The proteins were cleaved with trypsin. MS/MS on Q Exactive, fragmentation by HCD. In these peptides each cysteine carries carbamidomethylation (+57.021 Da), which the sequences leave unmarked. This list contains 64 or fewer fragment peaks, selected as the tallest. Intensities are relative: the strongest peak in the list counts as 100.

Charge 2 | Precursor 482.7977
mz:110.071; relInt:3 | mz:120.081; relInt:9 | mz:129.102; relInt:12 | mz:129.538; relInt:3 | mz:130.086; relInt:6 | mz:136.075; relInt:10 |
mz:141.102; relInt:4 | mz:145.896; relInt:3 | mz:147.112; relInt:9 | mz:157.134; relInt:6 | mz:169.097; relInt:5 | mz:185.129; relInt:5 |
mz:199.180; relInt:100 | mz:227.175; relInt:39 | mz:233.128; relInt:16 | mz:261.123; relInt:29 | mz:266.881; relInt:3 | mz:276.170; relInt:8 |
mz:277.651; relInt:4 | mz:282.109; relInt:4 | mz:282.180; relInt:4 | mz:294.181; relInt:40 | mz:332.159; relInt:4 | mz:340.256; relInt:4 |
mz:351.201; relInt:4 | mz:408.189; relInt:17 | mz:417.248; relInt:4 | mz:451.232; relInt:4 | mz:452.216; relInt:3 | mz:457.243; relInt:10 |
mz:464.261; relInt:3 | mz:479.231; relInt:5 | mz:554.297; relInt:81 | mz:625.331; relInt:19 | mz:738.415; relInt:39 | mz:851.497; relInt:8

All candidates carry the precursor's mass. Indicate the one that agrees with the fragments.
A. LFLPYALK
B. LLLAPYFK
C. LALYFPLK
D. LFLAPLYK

Answer: B
The b and y ions that match come to 2 for A, 10 for B, 3 for C and 2 for D.

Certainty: very high
Ion assignments: 120.081 [imm. F]; 129.102 [y1-H2O]; 130.086 [y1-NH3]; 136.075 [imm. Y]; 141.102 [AP-CO internal]; 147.112 [y1]; 157.134 [LA-CO internal]; 169.097 [AP internal]; 185.129 [LA internal]; 199.180 [a2]; 227.175 [b2]; 233.128 [PY-CO internal]; 261.123 [PY internal]; 276.170 [y2-H2O]; 277.651 [y4 2+]; 282.180 [LAP internal]; 294.181 [y2]; 332.159 [APY internal]; 340.256 [b3]; 408.189 [PYF internal]; 457.243 [y3]; 554.297 [y4]; 625.331 [y5]; 738.415 [y6]; 851.497 [y7]